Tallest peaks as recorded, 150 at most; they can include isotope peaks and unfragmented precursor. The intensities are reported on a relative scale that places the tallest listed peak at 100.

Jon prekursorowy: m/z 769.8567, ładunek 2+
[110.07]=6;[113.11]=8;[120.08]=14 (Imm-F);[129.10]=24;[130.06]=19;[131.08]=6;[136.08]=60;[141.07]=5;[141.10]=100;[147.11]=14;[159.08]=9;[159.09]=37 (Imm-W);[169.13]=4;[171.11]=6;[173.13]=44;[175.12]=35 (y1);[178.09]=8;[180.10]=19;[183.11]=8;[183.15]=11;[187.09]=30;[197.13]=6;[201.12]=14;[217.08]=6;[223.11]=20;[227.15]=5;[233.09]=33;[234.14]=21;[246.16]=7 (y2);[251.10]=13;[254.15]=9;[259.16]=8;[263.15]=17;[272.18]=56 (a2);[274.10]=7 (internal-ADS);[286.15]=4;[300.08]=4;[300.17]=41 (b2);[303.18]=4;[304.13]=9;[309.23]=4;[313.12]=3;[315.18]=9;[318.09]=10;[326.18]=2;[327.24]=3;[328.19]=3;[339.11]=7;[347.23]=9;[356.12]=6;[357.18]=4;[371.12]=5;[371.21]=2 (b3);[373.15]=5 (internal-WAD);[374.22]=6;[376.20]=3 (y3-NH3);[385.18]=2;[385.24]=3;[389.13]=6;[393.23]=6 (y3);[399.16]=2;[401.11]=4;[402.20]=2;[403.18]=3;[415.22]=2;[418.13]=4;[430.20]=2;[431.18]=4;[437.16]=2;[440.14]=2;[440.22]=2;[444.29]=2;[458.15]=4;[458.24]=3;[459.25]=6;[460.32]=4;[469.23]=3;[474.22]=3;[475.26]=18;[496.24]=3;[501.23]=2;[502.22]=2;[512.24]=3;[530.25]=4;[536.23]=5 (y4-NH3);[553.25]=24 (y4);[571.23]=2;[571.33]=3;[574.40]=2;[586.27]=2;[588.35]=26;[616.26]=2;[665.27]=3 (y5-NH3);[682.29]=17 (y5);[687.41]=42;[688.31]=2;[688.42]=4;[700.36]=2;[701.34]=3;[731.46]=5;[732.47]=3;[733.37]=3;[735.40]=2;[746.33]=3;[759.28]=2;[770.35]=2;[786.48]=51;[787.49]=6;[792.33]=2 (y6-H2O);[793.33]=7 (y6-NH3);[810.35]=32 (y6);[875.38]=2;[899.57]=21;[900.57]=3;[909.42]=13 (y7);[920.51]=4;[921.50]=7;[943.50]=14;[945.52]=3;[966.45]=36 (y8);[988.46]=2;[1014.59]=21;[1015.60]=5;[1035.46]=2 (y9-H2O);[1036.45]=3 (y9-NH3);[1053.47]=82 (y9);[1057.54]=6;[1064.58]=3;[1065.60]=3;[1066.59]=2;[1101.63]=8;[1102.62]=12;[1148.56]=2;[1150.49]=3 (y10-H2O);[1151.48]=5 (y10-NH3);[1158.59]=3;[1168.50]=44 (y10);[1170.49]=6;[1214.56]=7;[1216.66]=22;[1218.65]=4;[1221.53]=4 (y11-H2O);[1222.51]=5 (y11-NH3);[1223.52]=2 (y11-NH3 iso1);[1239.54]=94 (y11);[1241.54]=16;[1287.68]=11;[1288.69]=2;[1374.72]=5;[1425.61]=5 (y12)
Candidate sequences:
1) LWADSGVQEC[+57.0215]FAR [0.99]
Mods: carbamidomethylation on C10; Molecular formula: C67H99N19O21S; Calculated monoisotopic mass: 1537.6984 Da; Error: +0.3 ppm; Measured neutral mass: 1537.699 Da; Stretches of unproven order: none

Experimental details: Sample organism: Schistosoma mansoni. Experimental condition: material: male head; time: adult, 45 days after mouse infection; sex: male. Digestion: trypsin.